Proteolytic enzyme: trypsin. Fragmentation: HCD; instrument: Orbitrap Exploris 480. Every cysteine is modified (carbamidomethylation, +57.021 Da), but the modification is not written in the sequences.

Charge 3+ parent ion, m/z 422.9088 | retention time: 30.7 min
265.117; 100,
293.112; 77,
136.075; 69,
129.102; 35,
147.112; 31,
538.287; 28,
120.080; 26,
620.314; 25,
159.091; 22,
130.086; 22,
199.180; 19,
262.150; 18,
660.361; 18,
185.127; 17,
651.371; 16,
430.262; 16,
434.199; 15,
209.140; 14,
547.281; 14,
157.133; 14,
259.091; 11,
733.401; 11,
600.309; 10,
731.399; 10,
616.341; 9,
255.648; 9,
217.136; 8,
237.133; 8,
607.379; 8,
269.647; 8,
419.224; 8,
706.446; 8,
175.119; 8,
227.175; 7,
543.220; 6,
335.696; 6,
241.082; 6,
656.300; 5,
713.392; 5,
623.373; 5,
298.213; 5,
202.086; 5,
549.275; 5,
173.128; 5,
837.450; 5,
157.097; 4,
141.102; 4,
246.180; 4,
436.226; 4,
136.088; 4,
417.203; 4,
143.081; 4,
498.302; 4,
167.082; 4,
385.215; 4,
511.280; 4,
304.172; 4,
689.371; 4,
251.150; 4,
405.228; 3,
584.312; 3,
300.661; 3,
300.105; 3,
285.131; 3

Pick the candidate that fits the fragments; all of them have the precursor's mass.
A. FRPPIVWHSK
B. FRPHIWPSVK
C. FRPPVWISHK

B = FRPHIWPSVK. b and y ions matched: 3 for A, 11 for B and 3 for C.

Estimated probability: 0.99
Fragment matches: 120.080: imm. F | 129.102: y1-H2O | 130.086: y1-NH3 | 147.112: y1 | 159.091: imm. W | 246.180: y2 | 269.647: b4 2+ | 304.172: b2 | 419.224: b6 2+ | 430.262: y4 | 511.280: b8 2+ | 538.287: b4 | 616.341: y5 | 623.373: a5 | 651.371: b5 | 837.450: b6